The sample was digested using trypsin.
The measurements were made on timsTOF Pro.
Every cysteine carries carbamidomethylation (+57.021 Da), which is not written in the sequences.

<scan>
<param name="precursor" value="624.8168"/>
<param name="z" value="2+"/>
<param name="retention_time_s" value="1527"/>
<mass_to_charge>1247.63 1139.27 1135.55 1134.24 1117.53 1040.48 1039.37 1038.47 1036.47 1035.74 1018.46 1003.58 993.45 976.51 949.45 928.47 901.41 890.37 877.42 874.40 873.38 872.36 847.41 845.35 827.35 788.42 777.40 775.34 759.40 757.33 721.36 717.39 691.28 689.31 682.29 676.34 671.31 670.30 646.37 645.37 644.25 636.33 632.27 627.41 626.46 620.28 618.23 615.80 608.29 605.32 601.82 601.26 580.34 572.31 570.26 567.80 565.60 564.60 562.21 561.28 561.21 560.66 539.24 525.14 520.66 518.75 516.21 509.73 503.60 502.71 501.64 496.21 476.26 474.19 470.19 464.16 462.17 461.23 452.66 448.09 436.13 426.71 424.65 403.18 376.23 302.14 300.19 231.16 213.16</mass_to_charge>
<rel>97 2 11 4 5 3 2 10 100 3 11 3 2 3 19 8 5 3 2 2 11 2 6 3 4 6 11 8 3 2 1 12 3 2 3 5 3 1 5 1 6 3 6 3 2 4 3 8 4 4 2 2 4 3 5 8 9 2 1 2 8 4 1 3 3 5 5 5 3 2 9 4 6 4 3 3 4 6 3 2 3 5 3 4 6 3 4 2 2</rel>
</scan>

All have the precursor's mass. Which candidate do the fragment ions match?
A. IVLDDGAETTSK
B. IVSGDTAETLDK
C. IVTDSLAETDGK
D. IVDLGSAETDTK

B, sequence IVSGDTAETLDK.

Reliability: firm, 99%
Ions assigned: 213.16 b(2) | 300.19 b(3) | 403.18 int(TAET) | 476.26 y(4) | 509.73 y(10)-H2O^2+ | 518.75 y(10)^2+ | 605.32 y(5) | 676.34 y(6) | 759.40 y(7)-H2O | 777.40 y(7) | 874.40 b(9) | 949.45 y(9) | 1018.46 y(10)-H2O | 1036.47 y(10) | 1117.53 y(11)-H2O | 1135.55 y(11)